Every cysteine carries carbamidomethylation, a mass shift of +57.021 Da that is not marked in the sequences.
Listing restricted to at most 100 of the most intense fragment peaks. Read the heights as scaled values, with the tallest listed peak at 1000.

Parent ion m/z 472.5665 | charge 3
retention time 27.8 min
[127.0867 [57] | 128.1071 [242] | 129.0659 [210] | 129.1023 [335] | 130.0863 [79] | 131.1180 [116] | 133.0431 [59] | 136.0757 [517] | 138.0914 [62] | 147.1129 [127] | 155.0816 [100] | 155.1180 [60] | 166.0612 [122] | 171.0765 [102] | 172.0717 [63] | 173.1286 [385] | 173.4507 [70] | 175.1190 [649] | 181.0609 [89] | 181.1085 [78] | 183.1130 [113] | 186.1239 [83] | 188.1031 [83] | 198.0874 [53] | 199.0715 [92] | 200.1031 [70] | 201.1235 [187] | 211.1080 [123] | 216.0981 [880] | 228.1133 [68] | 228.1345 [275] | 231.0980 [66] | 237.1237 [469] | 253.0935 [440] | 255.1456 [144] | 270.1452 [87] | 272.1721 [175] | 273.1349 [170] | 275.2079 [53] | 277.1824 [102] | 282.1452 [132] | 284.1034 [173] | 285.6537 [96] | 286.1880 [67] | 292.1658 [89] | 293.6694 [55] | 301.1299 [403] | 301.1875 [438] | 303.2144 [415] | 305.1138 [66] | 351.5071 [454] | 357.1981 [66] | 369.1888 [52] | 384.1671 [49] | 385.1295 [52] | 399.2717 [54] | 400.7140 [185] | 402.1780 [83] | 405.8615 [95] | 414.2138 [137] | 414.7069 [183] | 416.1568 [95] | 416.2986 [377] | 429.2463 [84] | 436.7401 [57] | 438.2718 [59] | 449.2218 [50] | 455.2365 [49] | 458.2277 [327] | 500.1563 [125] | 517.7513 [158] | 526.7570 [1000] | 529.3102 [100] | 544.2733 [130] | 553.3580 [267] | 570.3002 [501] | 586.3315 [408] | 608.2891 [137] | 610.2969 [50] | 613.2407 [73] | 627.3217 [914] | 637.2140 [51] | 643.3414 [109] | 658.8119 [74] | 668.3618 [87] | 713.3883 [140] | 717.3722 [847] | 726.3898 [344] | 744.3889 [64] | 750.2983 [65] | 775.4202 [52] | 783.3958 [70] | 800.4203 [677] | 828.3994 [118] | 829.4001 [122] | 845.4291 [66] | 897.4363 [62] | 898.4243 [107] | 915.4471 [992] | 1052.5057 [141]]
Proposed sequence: VTYHDSCHLKR
Chance of being right: 99%
Modified residues: only the fixed ones | Chemical formula: C60H94N20O18S | Mass error: +0.1 ppm | Backbone bonds with an ion: 10 of 10 | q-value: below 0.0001 | Precursor neutral mass: 1414.678 Da | Residues the ladder does not order: none
Matched peaks: 175.1190 = y1, 303.2144 = y2, 416.2986 = y3, 553.3580 = y4, 277.1824 = y4 2+, 713.3883 = y5, 357.1981 = y5 2+, 800.4203 = y6, 400.7140 = y6 2+, 915.4471 = y7, 458.2277 = y7 2+, 1052.5057 = y8, 526.7570 = y8 2+, 351.5071 = y8 3+, 608.2891 = y9 2+, 405.8615 = y9 3+, 658.8119 = y10 2+, 201.1235 = b2, 286.1880 = y2-NH3, 399.2717 = y3-NH3, 783.3958 = y6-NH3, 897.4363 = y7-H2O, 898.4243 = y7-NH3, 449.2218 = y7-H2O 2+, 517.7513 = y8-H2O 2+, 183.1130 = b2-H2O, 173.1286 = a2, 384.1671 = int(TYH-H2O), 385.1295 = int(SCH), 402.1780 = int(TYH), 416.1568 = int(YHD), 500.1563 = int(HDSC), 133.0431 = Imm-C(cam), 136.0757 = Imm-Y

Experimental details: Species sampled: Fusobacterium nucleatum subsp. nucleatum ATCC 23726. The sample: strain: ATCC 23726; material: cells; genome: NZ_CP028109.1. The protease here was trypsin. How were the spectra acquired? On Orbitrap Fusion, using HCD.